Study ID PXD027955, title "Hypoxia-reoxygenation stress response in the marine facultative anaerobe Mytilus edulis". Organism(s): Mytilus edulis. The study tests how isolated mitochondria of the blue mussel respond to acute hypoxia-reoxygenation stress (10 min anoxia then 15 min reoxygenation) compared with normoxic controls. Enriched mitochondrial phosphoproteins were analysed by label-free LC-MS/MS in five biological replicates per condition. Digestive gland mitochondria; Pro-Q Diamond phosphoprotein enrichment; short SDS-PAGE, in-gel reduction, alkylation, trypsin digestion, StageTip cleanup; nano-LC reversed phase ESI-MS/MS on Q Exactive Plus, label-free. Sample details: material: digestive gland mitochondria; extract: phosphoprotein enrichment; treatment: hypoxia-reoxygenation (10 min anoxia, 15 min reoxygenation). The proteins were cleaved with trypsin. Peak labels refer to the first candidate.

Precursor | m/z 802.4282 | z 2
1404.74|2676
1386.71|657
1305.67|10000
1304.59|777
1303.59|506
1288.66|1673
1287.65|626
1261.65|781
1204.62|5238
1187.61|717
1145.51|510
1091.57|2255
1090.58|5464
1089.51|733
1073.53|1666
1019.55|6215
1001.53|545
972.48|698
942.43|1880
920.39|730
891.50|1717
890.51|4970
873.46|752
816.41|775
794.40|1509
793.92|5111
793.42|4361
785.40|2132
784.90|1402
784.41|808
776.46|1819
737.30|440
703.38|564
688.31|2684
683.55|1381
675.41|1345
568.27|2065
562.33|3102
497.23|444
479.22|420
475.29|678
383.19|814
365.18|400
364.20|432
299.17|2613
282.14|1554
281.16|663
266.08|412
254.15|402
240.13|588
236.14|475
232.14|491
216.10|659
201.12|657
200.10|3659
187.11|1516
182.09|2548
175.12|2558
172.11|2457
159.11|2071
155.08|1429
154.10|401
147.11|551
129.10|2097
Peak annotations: {"y1 +R": 175.12, "y4 +ATK": 475.29, "y5 +S": 562.33, "y6 +L": 675.41, "y7 +T": 776.46, "y8 +N": 890.51, "y9 +E": 1019.55, "y10 +A": 1090.58, "y11 +N": 1204.62, "y12 +T": 1305.67, "y13 +V": 1404.74, "b2 +QA": 200.10, "b3 +V": 299.17, "y9-18": 1001.53, "y11-17": 1187.61, "y12-18": 1287.65, "y12-17": 1288.66, "y13-18": 1386.71, "b2-18": 182.09, "b3-18": 281.16, "b3-17": 282.14, "b4-17": 383.19, "b5-17": 497.23, "b6-17": 568.27, "a2": 172.11, "parent-18^2+": 793.42, "parent-17^2+": 793.92, "internal-VT": 201.12, "internal-TN": 216.10}
Top hit: QAVTNAENTLSATKR 0.90
Precursor mass error: +5.8 ppm | Intensity explained: 68% | Backbone bonds with an ion: 11 of 14 | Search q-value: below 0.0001 | From protein: DnaK (MEDL_37204, A0A8S3T4L3) | Residues: 106-120 | Measured neutral mass: 1602.842 Da | Order taken from the database: Q1-A2, A12-K14